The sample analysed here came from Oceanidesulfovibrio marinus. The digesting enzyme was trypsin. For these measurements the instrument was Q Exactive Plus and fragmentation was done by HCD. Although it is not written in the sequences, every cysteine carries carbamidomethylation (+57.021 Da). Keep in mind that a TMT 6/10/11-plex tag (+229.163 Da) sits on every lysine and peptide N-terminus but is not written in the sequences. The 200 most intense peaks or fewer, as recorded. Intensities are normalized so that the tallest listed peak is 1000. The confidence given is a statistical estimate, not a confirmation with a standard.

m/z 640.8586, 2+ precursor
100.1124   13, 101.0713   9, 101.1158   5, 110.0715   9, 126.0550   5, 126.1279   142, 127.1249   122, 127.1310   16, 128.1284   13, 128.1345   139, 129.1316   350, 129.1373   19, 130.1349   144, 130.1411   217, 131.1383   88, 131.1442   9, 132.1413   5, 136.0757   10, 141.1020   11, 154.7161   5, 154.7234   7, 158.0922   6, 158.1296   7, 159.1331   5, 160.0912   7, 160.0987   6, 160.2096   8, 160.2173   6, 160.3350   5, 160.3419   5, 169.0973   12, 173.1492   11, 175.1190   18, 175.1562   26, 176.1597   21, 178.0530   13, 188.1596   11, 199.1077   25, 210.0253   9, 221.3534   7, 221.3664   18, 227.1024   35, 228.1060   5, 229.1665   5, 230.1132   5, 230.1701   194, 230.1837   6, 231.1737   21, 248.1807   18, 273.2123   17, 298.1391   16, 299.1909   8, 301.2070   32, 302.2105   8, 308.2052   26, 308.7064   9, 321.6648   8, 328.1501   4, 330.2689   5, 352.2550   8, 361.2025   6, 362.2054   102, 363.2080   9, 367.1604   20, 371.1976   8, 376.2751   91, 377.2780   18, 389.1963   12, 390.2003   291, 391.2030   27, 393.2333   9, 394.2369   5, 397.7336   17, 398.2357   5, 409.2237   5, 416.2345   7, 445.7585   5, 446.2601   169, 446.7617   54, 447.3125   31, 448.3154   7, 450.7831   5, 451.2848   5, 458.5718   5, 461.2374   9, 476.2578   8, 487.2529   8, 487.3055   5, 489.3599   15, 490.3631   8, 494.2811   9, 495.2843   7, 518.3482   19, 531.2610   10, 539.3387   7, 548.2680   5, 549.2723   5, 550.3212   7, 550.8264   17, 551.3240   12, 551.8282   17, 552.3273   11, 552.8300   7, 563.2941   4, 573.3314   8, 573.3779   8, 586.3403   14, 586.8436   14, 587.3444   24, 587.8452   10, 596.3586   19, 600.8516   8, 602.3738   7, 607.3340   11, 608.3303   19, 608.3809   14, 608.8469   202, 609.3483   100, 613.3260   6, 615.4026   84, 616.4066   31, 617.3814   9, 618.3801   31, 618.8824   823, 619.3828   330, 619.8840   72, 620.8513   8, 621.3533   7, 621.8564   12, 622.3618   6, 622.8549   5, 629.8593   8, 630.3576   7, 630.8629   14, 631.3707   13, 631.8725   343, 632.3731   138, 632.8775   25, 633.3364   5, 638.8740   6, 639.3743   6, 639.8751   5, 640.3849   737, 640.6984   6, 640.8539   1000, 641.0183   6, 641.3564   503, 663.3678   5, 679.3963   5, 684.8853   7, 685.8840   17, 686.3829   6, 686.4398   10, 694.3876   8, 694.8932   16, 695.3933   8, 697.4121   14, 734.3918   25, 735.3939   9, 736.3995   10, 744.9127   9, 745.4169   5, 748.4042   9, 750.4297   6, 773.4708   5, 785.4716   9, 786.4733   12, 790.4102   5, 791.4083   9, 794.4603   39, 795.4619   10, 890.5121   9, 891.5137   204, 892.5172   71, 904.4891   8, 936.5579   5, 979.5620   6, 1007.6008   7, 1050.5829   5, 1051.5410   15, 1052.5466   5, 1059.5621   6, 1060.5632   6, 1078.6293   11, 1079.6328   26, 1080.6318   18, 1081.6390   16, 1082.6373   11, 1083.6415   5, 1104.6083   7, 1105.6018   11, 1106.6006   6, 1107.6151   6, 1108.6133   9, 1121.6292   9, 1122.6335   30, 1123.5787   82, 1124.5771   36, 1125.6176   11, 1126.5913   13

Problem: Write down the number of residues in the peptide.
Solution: 7 amino acid residues.

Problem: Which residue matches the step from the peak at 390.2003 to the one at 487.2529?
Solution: Here the gap is 97.0526, a match for proline (P) with its residue mass of 97.0528.

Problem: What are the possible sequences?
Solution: CPPTGYK (probable)

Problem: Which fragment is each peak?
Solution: reporter = 126.1279; reporter = 127.1249; reporter = 127.1310; reporter = 128.1284; reporter = 128.1345; reporter = 129.1316; reporter = 129.1373; reporter = 130.1349; reporter = 130.1411; reporter = 131.1383; reporter = 131.1442; reporter M+1 = 132.1413; Y immonium = 136.0757; whole tag = 230.1701; whole tag M+1 = 231.1737; a1 = 362.2054; a1 M+1 = 363.2080; y1 = 376.2751; y1 M+1 = 377.2780; b1 = 390.2003; b1 M+1 = 391.2030; y5(2+) = 397.7336; y5(2+) M+1 = 398.2357; y6(2+) = 446.2601; y6(2+) M+1 = 446.7617; b2 = 487.2529; y2 = 539.3387; y3 = 596.3586; prec(2+) = 640.8539; prec(2+) M+1 = 641.3564; y4-18 = 679.3963; y4 = 697.4121; y5 = 794.4603; y5 M+1 = 795.4619; y6 = 891.5137; y6 M+1 = 892.5172

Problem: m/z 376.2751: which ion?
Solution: It is y1 at m/z 376.2751: the last residue (K), charge 1+.